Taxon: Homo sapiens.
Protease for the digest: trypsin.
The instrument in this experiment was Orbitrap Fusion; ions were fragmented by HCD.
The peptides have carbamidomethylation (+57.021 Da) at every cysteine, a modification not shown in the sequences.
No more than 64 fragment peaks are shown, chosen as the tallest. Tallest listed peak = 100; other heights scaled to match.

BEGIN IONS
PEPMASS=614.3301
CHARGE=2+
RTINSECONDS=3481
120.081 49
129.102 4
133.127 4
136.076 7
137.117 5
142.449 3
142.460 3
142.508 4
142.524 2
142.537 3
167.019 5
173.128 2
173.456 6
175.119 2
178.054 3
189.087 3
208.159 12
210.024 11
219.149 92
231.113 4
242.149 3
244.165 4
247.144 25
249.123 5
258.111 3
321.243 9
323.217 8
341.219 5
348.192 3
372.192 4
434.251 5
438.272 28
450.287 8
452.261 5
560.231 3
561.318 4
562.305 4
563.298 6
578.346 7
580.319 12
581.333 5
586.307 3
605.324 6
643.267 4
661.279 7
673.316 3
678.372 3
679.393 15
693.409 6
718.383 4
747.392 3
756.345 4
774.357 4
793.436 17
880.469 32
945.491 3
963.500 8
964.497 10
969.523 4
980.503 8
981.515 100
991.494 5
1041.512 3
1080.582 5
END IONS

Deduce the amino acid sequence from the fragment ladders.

The precursor ion (m/z 614.3301, charge 2+) has a neutral mass of 1226.646 Da.

y series, C-terminal end first, starting from the mass of water plus a proton (19.018):
y? 208.159: +189.141 = unidentified residues
y? 321.243: +113.084 = L/I
y? 450.287: +129.044 = E
y? 578.346: +128.059 = Q
y? 679.393: +101.047 = T
y? 793.436: +114.043 = N
y? 880.469: +87.033 = S
y? 981.515: +101.046 = T
y? 1080.582: +99.067 = V
Gap from the last y ion to MH+: 147.07 = F

b series (read from the N-terminus; start 1.007, a proton):
b2 247.144: +246.137 = perhaps F + V (order unknown)
b3 348.192: +101.048 = T

What the steps support is FVTSNTQEL{189.141}; they leave the rest open. I and L are not distinguished.

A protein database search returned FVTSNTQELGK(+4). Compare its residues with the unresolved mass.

- GK(+4): calculated 189.142, observed 189.141
Its calculated mass is 1226.644 Da, and the precursor gives 1226.646.

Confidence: 0.99
What each peak is: 120.081 = imm(F); 133.127 = y1-H2O; 189.087 = internal TS; 208.159 = y2; 219.149 = a2; 247.144 = b2; 321.243 = y3; 348.192 = b3; 450.287 = y4; 561.318 = y5-NH3; 578.346 = y5; 605.324 = p-H2O^2; 679.393 = y6; 793.436 = y7; 880.469 = y8; 963.500 = y9-H2O; 964.497 = y9-NH3; 981.515 = y9; 1080.582 = y10